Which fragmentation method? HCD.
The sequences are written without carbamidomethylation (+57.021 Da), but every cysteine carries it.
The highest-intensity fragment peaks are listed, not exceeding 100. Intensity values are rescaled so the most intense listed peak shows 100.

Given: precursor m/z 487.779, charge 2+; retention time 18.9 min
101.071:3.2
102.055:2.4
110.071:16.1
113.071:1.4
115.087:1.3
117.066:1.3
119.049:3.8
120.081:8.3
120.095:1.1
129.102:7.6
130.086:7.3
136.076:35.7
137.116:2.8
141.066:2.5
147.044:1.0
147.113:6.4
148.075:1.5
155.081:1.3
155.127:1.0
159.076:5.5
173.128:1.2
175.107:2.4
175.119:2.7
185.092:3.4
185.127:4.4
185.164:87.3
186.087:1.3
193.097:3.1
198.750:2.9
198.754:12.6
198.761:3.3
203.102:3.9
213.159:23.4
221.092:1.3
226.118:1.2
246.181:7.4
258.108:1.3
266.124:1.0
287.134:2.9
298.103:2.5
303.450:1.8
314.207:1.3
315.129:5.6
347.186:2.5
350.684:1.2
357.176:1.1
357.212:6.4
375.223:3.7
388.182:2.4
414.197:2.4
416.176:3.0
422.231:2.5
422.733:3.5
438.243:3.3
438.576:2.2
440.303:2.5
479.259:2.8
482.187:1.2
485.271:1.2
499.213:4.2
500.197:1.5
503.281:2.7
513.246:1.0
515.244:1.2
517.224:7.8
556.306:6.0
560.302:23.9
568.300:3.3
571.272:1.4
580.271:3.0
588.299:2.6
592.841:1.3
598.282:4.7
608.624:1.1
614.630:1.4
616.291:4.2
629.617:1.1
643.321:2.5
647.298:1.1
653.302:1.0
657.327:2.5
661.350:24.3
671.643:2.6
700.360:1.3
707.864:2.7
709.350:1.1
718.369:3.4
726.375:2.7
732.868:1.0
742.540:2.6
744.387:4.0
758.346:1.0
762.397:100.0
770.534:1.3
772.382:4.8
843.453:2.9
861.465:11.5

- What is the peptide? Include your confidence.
  LVTTGQEVK
Match confidence: very high

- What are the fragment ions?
  101.071,imm. Q
102.055,imm. E
129.102,y1-H2O
130.086,y1-NH3
141.066,int(TG-H2O)
147.113,y1
159.076,int(TG)
175.107,int(TT-CO)
185.092,int(TT-H2O)
185.164,a2
186.087,int(GQ)
203.102,int(TT)
213.159,b2
246.181,y2
258.108,int(QE)
287.134,int(TGQ)
314.207,b3
315.129,int(GQE)
357.176,int(QEV)
357.212,y3-H2O
375.223,y3
388.182,int(TTGQ)
414.197,int(GQEV)
416.176,int(TGQE)
422.231,y8-H2O^2+
485.271,y4-H2O
503.281,y4
560.302,y5
661.350,y6
744.387,y7-H2O
762.397,y7
843.453,y8-H2O
861.465,y8